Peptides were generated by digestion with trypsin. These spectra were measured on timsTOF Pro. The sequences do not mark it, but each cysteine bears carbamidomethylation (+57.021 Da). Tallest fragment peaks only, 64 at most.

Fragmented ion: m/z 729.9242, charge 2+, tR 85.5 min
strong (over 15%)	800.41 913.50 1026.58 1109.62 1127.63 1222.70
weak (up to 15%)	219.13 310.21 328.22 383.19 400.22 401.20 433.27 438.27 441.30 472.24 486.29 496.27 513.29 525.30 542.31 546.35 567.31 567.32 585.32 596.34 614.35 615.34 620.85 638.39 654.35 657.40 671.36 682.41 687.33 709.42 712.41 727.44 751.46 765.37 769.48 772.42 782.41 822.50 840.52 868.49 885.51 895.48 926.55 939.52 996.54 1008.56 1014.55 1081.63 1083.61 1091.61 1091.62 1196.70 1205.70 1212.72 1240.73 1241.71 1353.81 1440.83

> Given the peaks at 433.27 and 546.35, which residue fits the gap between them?
Here the gap is 113.08, a match for leucine or isoleucine (L/I) with its residue mass of 113.08.

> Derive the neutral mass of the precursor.
It is 1457.834 Da, since (m/z − 1.00728) × 2 gives that value.

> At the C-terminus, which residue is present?
The residue is serine (S).

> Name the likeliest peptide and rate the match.
* IGTELASQIITLLS (0.99)

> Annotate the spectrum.
219.13: y2+ | 310.21: IIT-H2O internal | 328.22: IIT internal | 383.19: b4-H2O+ | 400.22: LASQ internal | 401.20: b4+ | 433.27: y4+ | 496.27: b5-H2O+ | 546.35: y5+ | 567.32: b6-H2O+ | 585.32: b6+ | 654.35: b7-H2O+ | 769.48: y7-H2O+ | 772.42: a8+ | 782.41: b8-H2O+ | 800.41: b8+ | 885.51: a9+ | 895.48: b9-H2O+ | 913.50: b9+ | 1008.56: b10-H2O+ | 1026.58: b10+ | 1109.62: b11-H2O+ | 1127.63: b11+ | 1212.72: a12+ | 1222.70: b12-H2O+ | 1240.73: b12+ | 1353.81: b13+

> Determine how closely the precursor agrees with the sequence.
The computed m/z is 729.9243; the error is therefore -0.2 ppm.

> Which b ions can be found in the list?
b4, b6, b8, b9, b10, b11, b12 and b13.

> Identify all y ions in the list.
y2, y4 and y5.

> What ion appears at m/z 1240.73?
Assignment for m/z 1240.73: b12+, i.e. the first 12 residues (IGTELASQIITL), charge 1+.